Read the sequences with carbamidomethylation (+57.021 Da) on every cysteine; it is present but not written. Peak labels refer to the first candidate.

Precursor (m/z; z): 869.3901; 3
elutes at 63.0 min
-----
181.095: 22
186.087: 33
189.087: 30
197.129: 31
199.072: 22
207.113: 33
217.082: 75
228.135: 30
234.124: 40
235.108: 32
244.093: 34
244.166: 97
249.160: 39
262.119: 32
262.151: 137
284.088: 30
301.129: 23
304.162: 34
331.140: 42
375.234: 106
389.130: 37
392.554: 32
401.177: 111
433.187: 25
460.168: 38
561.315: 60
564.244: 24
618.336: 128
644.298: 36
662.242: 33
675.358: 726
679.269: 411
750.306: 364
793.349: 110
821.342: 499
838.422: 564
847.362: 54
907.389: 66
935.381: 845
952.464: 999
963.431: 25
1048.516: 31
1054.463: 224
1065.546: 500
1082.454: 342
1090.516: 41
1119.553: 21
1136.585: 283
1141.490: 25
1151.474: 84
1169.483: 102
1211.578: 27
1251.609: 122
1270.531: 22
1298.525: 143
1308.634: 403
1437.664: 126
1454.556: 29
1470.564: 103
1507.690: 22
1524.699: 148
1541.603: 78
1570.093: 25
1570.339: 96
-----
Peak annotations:
186.087 → int(AN)
189.087 → int(SE-CO)
199.072 → int(SE-H2O)
207.113 → int(FS-CO)
217.082 → int(SE)
228.135 → int(LN)
234.124 → int(NF-CO)
235.108 → int(FS)
244.093 → int(GDA)
262.119 → int(NF)
262.151 → y2
301.129 → int(GGW)
375.234 → y3
389.130 → int(SEGD)
401.177 → b3
561.315 → y4
564.244 → b4
618.336 → y5
662.242 → b5-NH3
675.358 → y6
679.269 → b5
750.306 → b6
793.349 → a7
821.342 → b7
838.422 → y7
907.389 → a8
935.381 → b8
952.464 → y8
1048.516 → y9-NH3
1054.463 → a9
1065.546 → y9
1082.454 → b9
1119.553 → y10-NH3
1136.585 → y10
1141.490 → a10
1151.474 → b10-H2O
1169.483 → b10
1251.609 → y11
1270.531 → a11
1298.525 → b11
1308.634 → y12
1437.664 → y13
1470.564 → b13
1507.690 → y14-NH3
1524.699 → y14
1541.603 → b14
Sequence: REDYDAANFSEGDALNYGGWLSR (0.99)
Mods: none
Calculated mass: 2605.1470 Da
Precursor error: +0.6 ppm
Matched intensity: 92%
Bond coverage: 19 of 22
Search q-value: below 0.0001

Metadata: The biological source of the sample is Schistosoma mansoni. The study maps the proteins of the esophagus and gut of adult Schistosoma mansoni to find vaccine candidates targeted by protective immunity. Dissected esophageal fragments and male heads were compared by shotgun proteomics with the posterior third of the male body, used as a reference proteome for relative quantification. Sample details: material: esophageal fragment; time: adult, 45 days after mouse infection. The digest was prepared with trypsin.